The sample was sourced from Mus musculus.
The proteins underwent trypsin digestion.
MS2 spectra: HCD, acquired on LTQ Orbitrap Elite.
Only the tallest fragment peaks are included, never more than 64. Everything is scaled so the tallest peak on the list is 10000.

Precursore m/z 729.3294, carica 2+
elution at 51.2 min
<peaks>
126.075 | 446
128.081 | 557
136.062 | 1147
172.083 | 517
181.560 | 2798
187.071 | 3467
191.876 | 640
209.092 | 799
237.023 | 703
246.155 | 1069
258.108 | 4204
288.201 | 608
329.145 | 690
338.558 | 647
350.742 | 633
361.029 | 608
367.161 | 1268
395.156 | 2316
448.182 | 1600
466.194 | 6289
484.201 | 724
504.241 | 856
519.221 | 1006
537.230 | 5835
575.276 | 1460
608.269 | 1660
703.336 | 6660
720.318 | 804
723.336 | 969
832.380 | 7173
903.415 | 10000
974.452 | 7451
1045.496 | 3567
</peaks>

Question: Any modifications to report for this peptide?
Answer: No, none to report.

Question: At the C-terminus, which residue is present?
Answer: That is arginine (R).

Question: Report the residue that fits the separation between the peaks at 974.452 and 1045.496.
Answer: The residue matching the gap of 71.044 is alanine (A), residue mass 71.037.

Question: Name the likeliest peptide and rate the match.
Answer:
1. EPGEAAAEGAAEEAR | 99%

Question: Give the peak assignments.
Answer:
- y9, 903.415
- y10, 974.452
- y8, 832.380
- y7, 703.336
- b5-18, 466.194
- b6-18, 537.230
- internal-GEA, 258.108
- y11, 1045.496
- internal-GE, 187.071
- b4-18, 395.156
- b7-18, 608.269
- y5, 575.276
- y2, 246.155
- y4, 504.241
- p-18^2, 720.318
- b2-18, 209.092
- b5, 484.201
- internal-GEAA, 329.145

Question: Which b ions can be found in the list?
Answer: b5.

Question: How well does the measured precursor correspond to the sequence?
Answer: Error in ppm: +0.8 (calculated m/z 729.3288).